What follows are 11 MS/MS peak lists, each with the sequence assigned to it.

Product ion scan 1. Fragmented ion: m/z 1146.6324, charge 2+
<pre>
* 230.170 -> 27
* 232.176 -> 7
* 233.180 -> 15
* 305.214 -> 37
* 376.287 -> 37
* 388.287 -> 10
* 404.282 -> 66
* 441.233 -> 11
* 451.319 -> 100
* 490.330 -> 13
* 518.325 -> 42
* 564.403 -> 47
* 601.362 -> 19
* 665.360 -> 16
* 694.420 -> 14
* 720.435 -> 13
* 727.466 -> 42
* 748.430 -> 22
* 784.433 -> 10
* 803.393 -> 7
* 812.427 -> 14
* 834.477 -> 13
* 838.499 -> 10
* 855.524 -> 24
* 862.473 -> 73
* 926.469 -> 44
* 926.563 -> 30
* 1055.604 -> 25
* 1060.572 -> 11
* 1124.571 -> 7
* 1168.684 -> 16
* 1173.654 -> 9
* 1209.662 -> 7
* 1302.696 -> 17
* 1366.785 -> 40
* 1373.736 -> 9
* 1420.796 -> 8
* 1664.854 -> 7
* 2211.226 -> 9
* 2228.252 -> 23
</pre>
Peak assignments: 451.319 [y1 +K[TMTpro]], 564.403 [y2 +I], 727.466 [y3 +Y], 855.524 [y4 +Q], 926.563 [y5 +A], 1055.604 [y6 +E], 1168.684 [y7 +L], 1366.785 [y9 +PT], 404.282 [b1 +[TMTpro]-V], 518.325 [b2 +N], 665.360 [b3 +M[Oxidation]], 812.427 [b4 +F], 926.469 [b5 +N], 1124.571 [b7 +PT], 838.499 [y4-17], 601.362 [b3-64], 748.430 [b4-64], 862.473 [b5-64], 1060.572 [b7-64], 1173.654 [b8-64], 1302.696 [b9-64], 1373.736 [b10-64], 1664.854 [b12-64], 376.287 [a1], 490.330 [a2], 784.433 [a4], 441.233 [internal-PTLE], 305.214 [whole tag]
Top hit: [TMTpro]-VNM[Oxidation]FNPTLEAQYIK[TMTpro]
Assignment confidence: 99%
Modifications: a TMTpro tag on the N-terminus, oxidation on M3 and a TMTpro tag on K14
Bonds covered: 12 of 13
Taxon: Mus musculus
Observed mass: 2291.250 Da

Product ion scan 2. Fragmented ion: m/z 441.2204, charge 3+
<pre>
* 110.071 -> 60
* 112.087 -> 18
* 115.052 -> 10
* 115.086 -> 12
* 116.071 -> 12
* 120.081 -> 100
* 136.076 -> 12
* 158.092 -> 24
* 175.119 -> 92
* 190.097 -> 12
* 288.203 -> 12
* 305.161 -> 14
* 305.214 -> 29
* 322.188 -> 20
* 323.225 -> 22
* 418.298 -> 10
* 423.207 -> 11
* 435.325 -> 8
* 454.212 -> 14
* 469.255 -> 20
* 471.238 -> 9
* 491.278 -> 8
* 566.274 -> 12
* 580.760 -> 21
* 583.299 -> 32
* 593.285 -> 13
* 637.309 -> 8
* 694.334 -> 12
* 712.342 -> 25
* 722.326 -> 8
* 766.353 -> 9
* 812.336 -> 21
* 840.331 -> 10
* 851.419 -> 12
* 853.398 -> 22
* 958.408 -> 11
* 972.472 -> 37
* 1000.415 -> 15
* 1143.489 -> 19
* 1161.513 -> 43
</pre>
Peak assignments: 175.119 [y1 +R], 322.188 [y2 +F], 469.255 [y3 +F], 583.299 [y4 +N], 712.342 [y5 +E], 454.212 [b1 +[+304.2071]-C[+45.9877]], 853.398 [b4 +REN], 158.092 [y1-17], 305.161 [y2-17], 566.274 [y4-17], 694.334 [y5-18], 851.419 [y6-17], 593.285 [b2-17], 722.326 [b3-17], 112.087 [Imm-R-17], 120.081 [Imm-F], 305.214 [whole tag]
Top hit: [+304.2071]-C[+45.9877]RENFFR
Assignment confidence: 90%
Taxon: Mus musculus
Observed mass: 1320.639 Da

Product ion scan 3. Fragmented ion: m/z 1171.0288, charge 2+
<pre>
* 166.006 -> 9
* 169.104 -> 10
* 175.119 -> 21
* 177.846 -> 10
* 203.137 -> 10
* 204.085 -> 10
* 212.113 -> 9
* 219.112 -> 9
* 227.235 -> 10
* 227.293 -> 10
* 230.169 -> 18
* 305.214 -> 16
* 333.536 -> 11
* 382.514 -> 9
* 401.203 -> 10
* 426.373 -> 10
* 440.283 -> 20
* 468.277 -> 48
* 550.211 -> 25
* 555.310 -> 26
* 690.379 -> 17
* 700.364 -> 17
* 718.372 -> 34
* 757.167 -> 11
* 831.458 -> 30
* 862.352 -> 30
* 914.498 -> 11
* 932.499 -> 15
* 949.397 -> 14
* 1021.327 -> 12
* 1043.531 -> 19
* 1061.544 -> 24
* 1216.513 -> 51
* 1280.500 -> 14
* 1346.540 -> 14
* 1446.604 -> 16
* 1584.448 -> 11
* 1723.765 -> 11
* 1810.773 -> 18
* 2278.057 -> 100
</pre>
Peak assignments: 175.119 [y1 +R], 550.211 [y4 +PC[+45.9877]E], 862.352 [y7 +PQS], 949.397 [y8 +S], 1280.500 [y11 +PSM[+15.9949]], 468.277 [b1 +[+304.2071]-Y], 555.310 [b2 +S], 718.372 [b3 +Y], 831.458 [b4 +L], 932.499 [b5 +T], 1061.544 [b6 +E], 1216.513 [y11-64], 1446.604 [y13-64], 700.364 [b3-18], 914.498 [b5-18], 1043.531 [b6-18], 440.283 [a1], 690.379 [a3], 305.214 [whole tag]
Top hit: [+304.2071]-YSYLTEPSM[+15.9949]SPQSPC[+45.9877]ER
Assignment confidence: 90%
Taxon: Mus musculus
Observed mass: 2340.043 Da

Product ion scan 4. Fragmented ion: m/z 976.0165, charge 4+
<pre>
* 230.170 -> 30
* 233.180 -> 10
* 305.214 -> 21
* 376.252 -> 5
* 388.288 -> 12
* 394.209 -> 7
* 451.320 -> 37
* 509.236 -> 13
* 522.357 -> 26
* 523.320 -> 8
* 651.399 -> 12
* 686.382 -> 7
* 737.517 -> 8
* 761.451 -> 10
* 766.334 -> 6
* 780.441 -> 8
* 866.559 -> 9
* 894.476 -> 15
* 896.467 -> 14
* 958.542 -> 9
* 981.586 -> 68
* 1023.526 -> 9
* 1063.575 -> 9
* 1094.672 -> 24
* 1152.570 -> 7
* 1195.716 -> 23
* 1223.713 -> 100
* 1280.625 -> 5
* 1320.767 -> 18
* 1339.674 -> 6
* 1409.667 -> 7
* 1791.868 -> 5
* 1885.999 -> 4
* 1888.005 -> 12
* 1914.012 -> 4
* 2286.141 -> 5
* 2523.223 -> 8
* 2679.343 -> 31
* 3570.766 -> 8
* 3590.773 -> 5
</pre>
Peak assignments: 451.320 [y1 +K[TMTpro]], 522.357 [y2 +A], 651.399 [y3 +E], 780.441 [y4 +E], 894.476 [y5 +N], 1023.526 [y6 +E], 1152.570 [y7 +E], 1280.625 [y8 +Q], 1409.667 [y9 +E], 1339.674 [y18^2+], 737.517 [b1 +[TMTpro]-K[TMTpro]], 866.559 [b2 +E], 981.586 [b3 +D], 1094.672 [b4 +L], 1223.713 [b5 +E], 1320.767 [b6 +P], 1195.716 [a5], 394.209 [internal-PPAQ], 509.236 [internal-PPAQD], 761.451 [internal-QEAK[TMTpro]], 305.214 [whole tag]
Top hit: [TMTpro]-K[TMTpro]EDLEPPAQDQEAK[TMTpro]EQEENEEAK[TMTpro]
Assignment confidence: 99%
Modifications: a TMTpro tag on the N-terminus, a TMTpro tag on K1, a TMTpro tag on K14 and a TMTpro tag on K23
Bonds covered: 15 of 22
Taxon: Mus musculus
Observed mass: 3900.037 Da

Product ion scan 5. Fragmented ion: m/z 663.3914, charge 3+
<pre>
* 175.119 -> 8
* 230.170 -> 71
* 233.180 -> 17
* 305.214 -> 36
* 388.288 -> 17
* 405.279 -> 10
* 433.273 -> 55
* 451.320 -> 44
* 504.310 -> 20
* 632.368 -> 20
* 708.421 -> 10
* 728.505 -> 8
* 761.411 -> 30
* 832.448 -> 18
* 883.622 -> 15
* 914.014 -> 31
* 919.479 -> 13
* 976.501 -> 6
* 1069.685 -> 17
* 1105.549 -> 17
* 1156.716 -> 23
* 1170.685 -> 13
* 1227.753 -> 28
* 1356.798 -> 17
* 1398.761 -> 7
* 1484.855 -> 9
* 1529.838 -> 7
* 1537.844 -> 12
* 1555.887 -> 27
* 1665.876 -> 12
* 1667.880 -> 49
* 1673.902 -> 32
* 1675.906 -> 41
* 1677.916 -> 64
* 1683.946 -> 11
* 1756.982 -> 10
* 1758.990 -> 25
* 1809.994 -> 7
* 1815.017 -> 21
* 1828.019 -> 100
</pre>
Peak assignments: 451.320 [y1 +K[TMTpro]], 883.622 [y2 +K[TMTpro]], 1069.685 [y4 +GE], 1156.716 [y5 +S], 1227.753 [y6 +A], 1356.798 [y7 +E], 1484.855 [y8 +Q], 1555.887 [y9 +A], 433.273 [b1 +[TMTpro]-Q], 504.310 [b2 +A], 632.368 [b3 +Q], 761.411 [b4 +E], 832.448 [b5 +A], 919.479 [b6 +S], 976.501 [b7 +G], 1105.549 [b8 +E], 1537.844 [b9 +K[TMTpro]], 405.279 [a1], 305.214 [whole tag]
Top hit: [TMTpro]-QAQEASGEK[TMTpro]K[TMTpro]
Assignment confidence: 99%
Modifications: a TMTpro tag on the N-terminus, a TMTpro tag on K9 and a TMTpro tag on K10
Bonds covered: 9 of 9
Taxon: Mus musculus
Observed mass: 1987.152 Da

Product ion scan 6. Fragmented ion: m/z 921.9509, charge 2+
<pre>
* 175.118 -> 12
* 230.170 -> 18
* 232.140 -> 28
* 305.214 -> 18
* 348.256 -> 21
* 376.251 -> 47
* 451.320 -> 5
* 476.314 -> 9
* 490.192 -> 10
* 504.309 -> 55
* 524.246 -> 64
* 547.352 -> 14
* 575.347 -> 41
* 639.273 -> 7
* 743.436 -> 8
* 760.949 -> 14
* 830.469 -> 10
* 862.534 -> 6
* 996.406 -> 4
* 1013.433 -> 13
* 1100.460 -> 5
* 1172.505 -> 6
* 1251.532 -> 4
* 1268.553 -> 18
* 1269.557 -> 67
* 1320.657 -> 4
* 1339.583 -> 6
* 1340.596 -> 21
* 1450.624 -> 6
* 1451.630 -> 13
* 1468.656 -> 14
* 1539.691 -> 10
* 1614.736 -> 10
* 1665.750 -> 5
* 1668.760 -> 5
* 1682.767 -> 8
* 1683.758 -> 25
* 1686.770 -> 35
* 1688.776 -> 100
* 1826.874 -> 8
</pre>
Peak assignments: 175.118 [y1 +R], 232.140 [y2 +G], 524.246 [y4 +YE], 639.273 [y5 +D], 1013.433 [y8 +PYN], 1100.460 [y9 +S], 1268.553 [y11 +PA], 1339.583 [y12 +A], 376.251 [b1 +[TMTpro]-A], 504.309 [b2 +Q], 575.347 [b3 +A], 743.436 [b5 +PA], 830.469 [b6 +S], 996.406 [y8-17], 1251.532 [y11-17], 1450.624 [y13-17], 348.256 [a1], 476.314 [a2], 547.352 [a3], 490.192 [internal-PYND], 305.214 [whole tag]
Top hit: [TMTpro]-AQAPASPYNDYEGR
Assignment confidence: 99%
Modifications: a TMTpro tag on the N-terminus
Bonds covered: 9 of 13
Taxon: Mus musculus
Observed mass: 1841.887 Da

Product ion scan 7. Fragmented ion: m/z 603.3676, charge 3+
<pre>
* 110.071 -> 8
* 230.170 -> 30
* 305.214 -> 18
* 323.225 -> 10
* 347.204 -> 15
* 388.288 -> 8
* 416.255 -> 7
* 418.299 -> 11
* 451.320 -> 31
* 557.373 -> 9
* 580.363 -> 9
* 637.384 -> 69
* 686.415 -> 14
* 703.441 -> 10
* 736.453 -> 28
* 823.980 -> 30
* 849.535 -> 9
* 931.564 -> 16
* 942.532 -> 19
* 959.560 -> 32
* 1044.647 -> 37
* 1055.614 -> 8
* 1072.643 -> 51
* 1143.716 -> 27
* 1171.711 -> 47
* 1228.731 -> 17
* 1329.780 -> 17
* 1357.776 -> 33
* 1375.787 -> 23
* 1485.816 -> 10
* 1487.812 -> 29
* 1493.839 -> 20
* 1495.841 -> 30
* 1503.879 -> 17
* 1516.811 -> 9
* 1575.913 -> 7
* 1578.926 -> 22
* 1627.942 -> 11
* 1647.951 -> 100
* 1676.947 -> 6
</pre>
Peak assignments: 451.320 [y1 +K[TMTpro]], 580.363 [y2 +E], 637.384 [y3 +G], 736.453 [y4 +V], 849.535 [y5 +L], 418.299 [b1 +[TMTpro]-L], 703.441 [b3 +RE], 416.255 [b4^2+ +Q], 959.560 [b5 +Q], 1072.643 [b6 +L], 1171.711 [b7 +V], 1228.731 [b8 +G], 1357.776 [b9 +E], 557.373 [b2-17], 686.415 [b3-17], 942.532 [b5-17], 1055.614 [b6-17], 931.564 [a5], 1044.647 [a6], 1143.716 [a7], 1329.780 [a9], 305.214 [whole tag]
Top hit: [TMTpro]-LREQQLVGEK[TMTpro]
Assignment confidence: 99%
Modifications: a TMTpro tag on the N-terminus and a TMTpro tag on K10
Bonds covered: 8 of 9
Observed mass: 1807.081 Da

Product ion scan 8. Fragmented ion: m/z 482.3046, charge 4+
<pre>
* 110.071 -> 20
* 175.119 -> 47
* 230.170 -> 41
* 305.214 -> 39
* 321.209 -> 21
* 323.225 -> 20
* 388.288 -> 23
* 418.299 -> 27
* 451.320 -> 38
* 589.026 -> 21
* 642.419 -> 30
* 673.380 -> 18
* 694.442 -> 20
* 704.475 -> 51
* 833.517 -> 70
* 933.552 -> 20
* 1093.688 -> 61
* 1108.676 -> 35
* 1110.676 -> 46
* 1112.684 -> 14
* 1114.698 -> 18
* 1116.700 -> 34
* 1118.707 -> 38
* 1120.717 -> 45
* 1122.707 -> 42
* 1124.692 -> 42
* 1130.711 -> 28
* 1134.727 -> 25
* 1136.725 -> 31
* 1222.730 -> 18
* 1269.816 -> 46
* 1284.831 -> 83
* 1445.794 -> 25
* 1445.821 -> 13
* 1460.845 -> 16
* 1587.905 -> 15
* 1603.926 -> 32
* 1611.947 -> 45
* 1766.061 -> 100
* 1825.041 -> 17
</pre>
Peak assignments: 175.119 [y1 +R], 704.475 [y3 +PK[TMTpro]], 833.517 [y4 +E], 418.299 [b1 +[TMTpro]-L], 1093.688 [b5], 1222.730 [b6 +E], 305.214 [whole tag]
Top hit: [TMTpro]-LAK[TMTpro]GDEPK[TMTpro]R
Assignment confidence: 98%
Modifications: a TMTpro tag on the N-terminus, a TMTpro tag on K3 and a TMTpro tag on K8
Bonds covered: 4 of 8
Observed mass: 1925.189 Da

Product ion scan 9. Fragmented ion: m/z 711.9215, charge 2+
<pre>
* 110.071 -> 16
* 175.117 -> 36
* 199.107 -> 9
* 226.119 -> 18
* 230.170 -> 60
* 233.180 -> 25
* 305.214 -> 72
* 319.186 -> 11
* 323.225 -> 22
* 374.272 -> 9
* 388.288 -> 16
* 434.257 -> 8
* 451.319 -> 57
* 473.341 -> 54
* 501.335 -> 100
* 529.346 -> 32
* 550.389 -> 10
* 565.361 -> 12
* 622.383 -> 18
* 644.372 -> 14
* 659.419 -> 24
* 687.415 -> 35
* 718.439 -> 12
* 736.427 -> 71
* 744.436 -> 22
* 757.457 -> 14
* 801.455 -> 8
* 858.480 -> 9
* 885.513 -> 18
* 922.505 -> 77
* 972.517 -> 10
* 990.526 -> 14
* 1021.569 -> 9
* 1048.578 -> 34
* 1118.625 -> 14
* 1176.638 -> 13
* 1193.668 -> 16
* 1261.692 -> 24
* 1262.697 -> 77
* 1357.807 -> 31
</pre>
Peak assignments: 451.319 [y1 +K[TMTpro]], 565.361 [y2 +N], 622.383 [y3 +G], 736.427 [y5 +GG], 922.505 [y6 +W], 1021.569 [y7 +V], 501.335 [b2 +[TMTpro]-PV], 687.415 [b3 +W], 744.436 [b4 +G], 801.455 [b5 +G], 858.480 [b6 +G], 972.517 [b7 +N], 374.272 [a1], 473.341 [a2], 659.419 [a3], 305.214 [whole tag]
Top hit: [TMTpro]-PVWGGGNK[TMTpro]
Assignment confidence: 99%
Modifications: a TMTpro tag on the N-terminus and a TMTpro tag on K8
Bonds covered: 7 of 7
Taxon: Mus musculus
Observed mass: 1421.828 Da

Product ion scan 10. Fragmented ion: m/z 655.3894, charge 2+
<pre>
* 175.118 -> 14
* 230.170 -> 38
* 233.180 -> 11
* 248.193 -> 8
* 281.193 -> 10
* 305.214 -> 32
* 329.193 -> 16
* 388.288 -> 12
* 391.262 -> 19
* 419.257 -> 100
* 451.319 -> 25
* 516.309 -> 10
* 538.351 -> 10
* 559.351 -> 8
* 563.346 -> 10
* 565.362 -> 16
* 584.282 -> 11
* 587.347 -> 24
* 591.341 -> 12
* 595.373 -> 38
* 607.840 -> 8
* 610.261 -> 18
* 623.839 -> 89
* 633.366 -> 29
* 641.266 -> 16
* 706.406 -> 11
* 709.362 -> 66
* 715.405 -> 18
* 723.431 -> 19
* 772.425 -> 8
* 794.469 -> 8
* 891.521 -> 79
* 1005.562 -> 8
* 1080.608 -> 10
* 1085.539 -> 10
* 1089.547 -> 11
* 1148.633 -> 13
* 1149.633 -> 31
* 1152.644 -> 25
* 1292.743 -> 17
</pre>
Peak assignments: 451.319 [y1 +K[TMTpro]], 538.351 [y2 +S], 595.373 [y3 +G], 723.431 [y4 +Q], 794.469 [y5 +A], 891.521 [y6 +P], 419.257 [b1 +[TMTpro]-N], 516.309 [b2 +P], 587.347 [b3 +A], 715.405 [b4 +Q], 772.425 [b5 +G], 706.406 [y4-17], 391.262 [a1], 559.351 [a3], 305.214 [whole tag]
Top hit: [TMTpro]-NPAQGSK[TMTpro]
Assignment confidence: 99%
Modifications: a TMTpro tag on the N-terminus and a TMTpro tag on K7
Bonds covered: 6 of 6
Taxon: Mus musculus
Observed mass: 1308.764 Da

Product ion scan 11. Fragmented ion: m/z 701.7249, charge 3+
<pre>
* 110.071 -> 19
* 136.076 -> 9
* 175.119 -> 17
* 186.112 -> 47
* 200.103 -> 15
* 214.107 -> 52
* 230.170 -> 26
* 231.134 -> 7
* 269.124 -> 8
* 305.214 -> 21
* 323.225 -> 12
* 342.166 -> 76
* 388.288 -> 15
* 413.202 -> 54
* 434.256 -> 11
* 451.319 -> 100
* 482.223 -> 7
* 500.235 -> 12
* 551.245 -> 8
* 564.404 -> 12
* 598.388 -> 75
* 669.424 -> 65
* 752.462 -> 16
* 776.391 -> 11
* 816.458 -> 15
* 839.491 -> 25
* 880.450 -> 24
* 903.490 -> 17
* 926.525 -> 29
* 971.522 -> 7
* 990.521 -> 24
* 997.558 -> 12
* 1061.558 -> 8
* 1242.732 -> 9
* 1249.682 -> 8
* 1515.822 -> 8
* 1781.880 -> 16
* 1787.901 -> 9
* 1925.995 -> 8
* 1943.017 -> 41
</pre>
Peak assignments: 175.119 [y1 +R], 880.450 [y7], 434.256 [b1 +[TMTpro]-E], 1515.822 [b7], 136.076 [Imm-Y], 305.214 [whole tag]
Top hit: [TMTpro]-EK[TMTpro]EIDEYITQAR
Assignment confidence: 90%
Modifications: a TMTpro tag on the N-terminus and a TMTpro tag on K2
Bonds covered: 4 of 11
Taxon: Mus musculus
Observed mass: 2102.153 Da

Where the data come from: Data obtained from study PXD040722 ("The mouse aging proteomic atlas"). Species of origin: Mus musculus. For digestion, trypsin was used. The measurements were made on Orbitrap Fusion Lumos.